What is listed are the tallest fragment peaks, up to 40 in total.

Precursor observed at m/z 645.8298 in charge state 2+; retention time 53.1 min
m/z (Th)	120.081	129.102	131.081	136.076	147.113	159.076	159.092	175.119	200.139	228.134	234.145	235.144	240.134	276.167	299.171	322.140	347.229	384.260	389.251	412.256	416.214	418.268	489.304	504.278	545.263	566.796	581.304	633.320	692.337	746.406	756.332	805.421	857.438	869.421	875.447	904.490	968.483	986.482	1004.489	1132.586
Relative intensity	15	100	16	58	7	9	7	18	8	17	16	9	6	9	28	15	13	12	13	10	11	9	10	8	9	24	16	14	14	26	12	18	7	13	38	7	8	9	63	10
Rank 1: SAKEELEDLTR
Estimated confidence: 99%
Modifications: none
Share of listed intensity explained: 40%
Backbone bonds with an ion: 9 of 10
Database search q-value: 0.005
Observed mass: 1289.645 Da
Specificity: one end was not made by the enzyme
Order not fixed by the main ion series: S1-A2
Explained peaks: 175.119 y1, 276.167 y2, 389.251 y3, 504.278 y4, 633.320 y5, 746.406 y6, 875.447 y7, 1004.489 y8, 1132.586 y9, 566.796 y9²⁺, 159.076 b2, 416.214 b4, 857.438 y7-H2O, 986.482 y8-H2O, 131.081 a2, 200.139 internal AK

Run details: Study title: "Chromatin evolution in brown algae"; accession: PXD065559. Conditions of this sample: organism: Undaria pinnatifida; medium: Provasoli enriched seawater; extract: acid-extracted histones, in-gel trypsin digest; method: Orbitrap Astral, data-dependent acquisition. Protein digestion was performed with trypsin. Fragment ions were generated by HCD.